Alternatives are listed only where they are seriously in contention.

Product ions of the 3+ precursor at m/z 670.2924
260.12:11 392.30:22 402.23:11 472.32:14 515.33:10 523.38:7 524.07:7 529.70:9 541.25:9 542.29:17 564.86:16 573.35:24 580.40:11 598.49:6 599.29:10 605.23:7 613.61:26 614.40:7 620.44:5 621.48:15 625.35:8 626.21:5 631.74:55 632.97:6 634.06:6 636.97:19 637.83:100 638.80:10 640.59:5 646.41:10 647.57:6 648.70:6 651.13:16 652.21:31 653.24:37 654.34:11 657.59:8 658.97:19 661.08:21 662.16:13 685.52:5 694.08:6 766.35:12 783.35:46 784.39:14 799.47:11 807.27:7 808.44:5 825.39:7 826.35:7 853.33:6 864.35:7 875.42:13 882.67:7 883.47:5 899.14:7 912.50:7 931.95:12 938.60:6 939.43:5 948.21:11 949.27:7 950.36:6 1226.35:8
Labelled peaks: 260.12 = y2 +LK, 599.29 = y5 +PLE, 783.35 = y7 +PS, 392.30 = y7^2, 472.32 = y8^2 +C(cam), 529.70 = y9^2 +D, 573.35 = y10^2 +S, 864.35 = b7, 1226.35 = b10 +SDC(cam), 875.42 = b15^2, 931.95 = b16^2 +L, 685.52 = y12-H2O^2, 912.50 = y16-H2O^2, 853.33 = b8-H3PO4, 653.24 = b11-H2O^2, 613.61 = b10^2 or b11-H3PO4^2, 766.35 = b7-H3PO4 or y7-NH3, 637.83 = parent-H3PO4^3, 784.39 = y7+i
Top candidate: S(ph)PPEMLESDC(cam)PSPLELK
Estimated probability: 95%
Close rivals: SPPEMLES(ph)DC(cam)PSPLELK 5%
The peaks do not settle the modification site.
Modifications: phosphorylation on S1 and carbamidomethylation on C10
Chemical formula: C82H134N19O33PS2
Precursor mass error: -0.8 ppm
Bonds covered: 7 of 16
Source protein: Dual specificity calcium/calmodulin-dependent 3',5'-cyclic nucleotide phosphodiesterase 1B (Pde1b, Q01065)
Protein positions: 7-23
Stretches of unproven order: S1-E7, P11-S12, P13-E15

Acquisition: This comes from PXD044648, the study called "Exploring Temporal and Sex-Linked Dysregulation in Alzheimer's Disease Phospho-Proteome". This sample is of Mus musculus origin. Conditions of this sample: material: hippocampus; time: 9 months of age; extract: TiO2-enriched phosphopeptides. Protease: trypsin. Instrument: LTQ Orbitrap Elite (fragmentation by CID). Fragments were measured at unit resolution, so match them within 0.5 m/z.